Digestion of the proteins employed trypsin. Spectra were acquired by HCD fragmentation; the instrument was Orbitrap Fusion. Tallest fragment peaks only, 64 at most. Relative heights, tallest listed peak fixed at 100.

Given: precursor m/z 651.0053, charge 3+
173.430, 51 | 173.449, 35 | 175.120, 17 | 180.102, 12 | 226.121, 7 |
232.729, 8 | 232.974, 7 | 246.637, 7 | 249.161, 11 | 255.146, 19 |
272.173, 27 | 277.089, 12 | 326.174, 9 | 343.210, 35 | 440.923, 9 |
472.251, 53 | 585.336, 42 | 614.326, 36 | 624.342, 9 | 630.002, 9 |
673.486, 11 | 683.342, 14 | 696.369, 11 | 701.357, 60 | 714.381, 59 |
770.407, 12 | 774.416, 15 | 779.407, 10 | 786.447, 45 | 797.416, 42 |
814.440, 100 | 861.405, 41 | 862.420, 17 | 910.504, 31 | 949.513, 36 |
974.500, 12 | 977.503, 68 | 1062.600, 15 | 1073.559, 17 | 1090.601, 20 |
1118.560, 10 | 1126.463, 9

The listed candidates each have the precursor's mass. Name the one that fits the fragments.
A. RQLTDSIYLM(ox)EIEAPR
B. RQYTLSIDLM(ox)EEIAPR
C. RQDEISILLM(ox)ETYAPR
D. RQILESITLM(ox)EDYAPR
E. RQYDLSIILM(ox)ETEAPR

RQLTDSIYLM(ox)EIEAPR, candidate A.

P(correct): 99%
Interpreted peaks: 814.440 (b7), 977.503 (b8), 701.357 (b6), 714.381 (y6), 472.251 (y4), 786.447 (a7), 585.336 (y5), 797.416 (b7-NH3), 861.405 (y7), 614.326 (b5), 949.513 (a8), 343.210 (y3), 910.504 (y8-CH4SO), 272.173 (y2), 1090.601 (b9), 255.146 (y2-NH3), 1073.559 (b9-NH3), 175.120 (y1), 1062.600 (a9), 683.342 (b6-H2O), 974.500 (y8), 696.369 (y6-H2O)